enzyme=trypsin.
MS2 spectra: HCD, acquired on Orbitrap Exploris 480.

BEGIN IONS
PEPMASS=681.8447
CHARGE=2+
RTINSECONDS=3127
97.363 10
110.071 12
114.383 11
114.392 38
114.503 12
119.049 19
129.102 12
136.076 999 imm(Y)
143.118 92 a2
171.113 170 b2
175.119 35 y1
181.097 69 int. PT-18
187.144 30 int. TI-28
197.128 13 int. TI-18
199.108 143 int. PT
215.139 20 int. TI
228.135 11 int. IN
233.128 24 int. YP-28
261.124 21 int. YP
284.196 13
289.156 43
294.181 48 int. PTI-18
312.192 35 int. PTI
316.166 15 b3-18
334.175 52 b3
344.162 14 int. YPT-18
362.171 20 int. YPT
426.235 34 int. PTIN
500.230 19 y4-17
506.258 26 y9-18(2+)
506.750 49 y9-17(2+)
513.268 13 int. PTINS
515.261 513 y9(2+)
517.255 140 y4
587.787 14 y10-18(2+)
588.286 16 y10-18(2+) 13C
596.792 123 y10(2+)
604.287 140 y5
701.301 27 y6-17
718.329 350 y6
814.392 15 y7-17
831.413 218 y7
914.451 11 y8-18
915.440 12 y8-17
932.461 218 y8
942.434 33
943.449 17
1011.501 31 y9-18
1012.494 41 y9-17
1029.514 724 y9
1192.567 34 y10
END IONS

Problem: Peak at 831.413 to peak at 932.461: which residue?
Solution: The residue matching the gap of 101.048 is threonine (T), residue mass 101.048.

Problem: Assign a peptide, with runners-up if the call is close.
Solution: GLYPTINSPMNR, almost certain

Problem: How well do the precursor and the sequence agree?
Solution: Theoretical m/z 681.8454; mass error -1.0 ppm.

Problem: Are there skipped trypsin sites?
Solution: No, none.

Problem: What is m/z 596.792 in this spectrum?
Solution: The peak at m/z 596.792 is y10(2+): the last 10 residues (YPTINSPMNR), charge 2+.